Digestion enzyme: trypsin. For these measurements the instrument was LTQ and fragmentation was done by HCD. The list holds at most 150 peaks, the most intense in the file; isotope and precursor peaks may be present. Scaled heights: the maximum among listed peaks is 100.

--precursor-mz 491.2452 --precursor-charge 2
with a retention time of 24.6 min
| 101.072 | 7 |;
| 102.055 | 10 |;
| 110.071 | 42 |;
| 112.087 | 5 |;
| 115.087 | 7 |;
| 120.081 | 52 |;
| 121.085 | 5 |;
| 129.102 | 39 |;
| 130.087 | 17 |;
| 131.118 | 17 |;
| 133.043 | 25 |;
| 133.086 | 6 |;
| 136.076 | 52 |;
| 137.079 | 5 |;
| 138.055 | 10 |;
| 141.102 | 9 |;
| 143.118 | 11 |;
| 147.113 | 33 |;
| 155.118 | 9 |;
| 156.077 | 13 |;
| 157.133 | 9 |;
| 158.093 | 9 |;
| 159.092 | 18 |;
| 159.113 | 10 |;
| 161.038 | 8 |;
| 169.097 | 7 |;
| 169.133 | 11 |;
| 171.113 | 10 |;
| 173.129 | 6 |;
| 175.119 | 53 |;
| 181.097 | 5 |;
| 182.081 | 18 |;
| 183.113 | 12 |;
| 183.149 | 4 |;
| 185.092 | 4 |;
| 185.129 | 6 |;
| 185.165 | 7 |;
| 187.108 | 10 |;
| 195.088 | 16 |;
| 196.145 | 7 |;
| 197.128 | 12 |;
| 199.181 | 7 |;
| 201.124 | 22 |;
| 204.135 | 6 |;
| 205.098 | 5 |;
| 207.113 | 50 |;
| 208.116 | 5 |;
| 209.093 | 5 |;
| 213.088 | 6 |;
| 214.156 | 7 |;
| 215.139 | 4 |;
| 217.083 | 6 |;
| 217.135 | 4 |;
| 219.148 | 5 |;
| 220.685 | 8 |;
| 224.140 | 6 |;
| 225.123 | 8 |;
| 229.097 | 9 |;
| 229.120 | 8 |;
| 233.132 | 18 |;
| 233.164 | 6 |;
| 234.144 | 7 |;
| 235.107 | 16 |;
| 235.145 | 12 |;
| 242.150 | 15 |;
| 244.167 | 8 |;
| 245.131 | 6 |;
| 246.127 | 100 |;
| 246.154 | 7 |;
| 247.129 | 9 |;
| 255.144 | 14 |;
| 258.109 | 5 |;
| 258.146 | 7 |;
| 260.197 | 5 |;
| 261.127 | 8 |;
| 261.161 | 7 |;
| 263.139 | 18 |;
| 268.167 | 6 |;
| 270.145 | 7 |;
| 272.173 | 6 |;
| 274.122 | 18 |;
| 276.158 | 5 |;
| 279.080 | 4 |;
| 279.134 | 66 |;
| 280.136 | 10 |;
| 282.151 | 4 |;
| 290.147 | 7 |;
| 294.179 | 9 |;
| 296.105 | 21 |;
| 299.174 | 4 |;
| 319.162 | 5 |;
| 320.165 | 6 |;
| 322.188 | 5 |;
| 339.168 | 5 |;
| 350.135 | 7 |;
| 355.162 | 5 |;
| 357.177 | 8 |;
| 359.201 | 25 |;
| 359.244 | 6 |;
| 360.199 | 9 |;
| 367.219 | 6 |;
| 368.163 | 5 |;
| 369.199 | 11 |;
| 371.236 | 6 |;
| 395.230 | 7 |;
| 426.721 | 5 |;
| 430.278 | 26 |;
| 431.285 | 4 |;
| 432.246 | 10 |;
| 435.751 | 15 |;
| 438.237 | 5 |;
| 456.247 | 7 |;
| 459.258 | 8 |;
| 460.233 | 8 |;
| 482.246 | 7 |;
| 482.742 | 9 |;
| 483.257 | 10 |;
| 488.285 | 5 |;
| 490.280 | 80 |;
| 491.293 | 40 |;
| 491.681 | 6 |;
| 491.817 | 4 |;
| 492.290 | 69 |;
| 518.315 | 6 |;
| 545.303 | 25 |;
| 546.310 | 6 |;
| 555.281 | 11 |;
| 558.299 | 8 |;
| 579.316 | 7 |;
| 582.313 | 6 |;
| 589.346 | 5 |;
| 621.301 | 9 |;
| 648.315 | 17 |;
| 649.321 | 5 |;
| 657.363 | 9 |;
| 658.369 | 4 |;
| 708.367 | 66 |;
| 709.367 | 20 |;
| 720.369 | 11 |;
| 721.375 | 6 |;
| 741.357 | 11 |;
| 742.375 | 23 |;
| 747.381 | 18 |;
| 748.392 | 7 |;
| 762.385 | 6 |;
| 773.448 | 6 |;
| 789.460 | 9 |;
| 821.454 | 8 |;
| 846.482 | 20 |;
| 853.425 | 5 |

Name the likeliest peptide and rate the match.
C[Carbamidomethyl]LYDAIAR (prob. 99%)

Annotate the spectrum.
imm. R-NH3 = 112.087 | a1 = 133.043 | imm. Y = 136.076 | imm. Y 13C = 137.079 | y1-NH3 = 158.093 | y1 = 175.119 | a2 = 246.127 | y2 = 246.154 | a2 13C = 247.129 | b2 = 274.122 | int YDA = 350.135 | y3 = 359.244 | y4 = 430.278 | y4 13C = 431.285 | prec-H2O 2+ = 482.246 | y5 = 545.303 | y5 13C = 546.310 | y6 = 708.367 | y6 13C = 709.367 | y7 = 821.454

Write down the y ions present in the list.
y1, y2, y3, y4, y5, y6 and y7.

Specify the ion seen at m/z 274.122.
The identity of the m/z 274.122 peak is b2: the first 2 residues (CL), charge 1+.